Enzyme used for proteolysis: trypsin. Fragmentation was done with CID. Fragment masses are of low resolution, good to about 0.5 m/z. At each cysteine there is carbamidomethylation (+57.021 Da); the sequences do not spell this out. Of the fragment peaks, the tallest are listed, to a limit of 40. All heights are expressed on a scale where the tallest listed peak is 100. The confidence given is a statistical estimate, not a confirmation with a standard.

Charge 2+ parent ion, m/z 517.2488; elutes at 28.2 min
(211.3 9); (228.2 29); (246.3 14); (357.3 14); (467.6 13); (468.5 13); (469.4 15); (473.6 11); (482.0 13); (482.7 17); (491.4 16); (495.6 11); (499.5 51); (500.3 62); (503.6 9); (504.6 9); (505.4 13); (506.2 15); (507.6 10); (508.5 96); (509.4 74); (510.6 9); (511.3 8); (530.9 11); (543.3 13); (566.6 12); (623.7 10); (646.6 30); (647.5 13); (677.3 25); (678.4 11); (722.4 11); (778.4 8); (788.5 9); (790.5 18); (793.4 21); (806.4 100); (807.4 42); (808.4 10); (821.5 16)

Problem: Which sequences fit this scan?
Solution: VQEWESQK
How sure: 0.95

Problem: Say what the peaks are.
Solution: y4+ (491.4), y4++ (246.3), y5+ (677.3), y6+ (806.4), b2+ (228.2), b3+ (357.3), b4+ (543.3), precursor-H2O++ (508.5), y5+ iso1 (678.4), y6+ iso1 (807.4)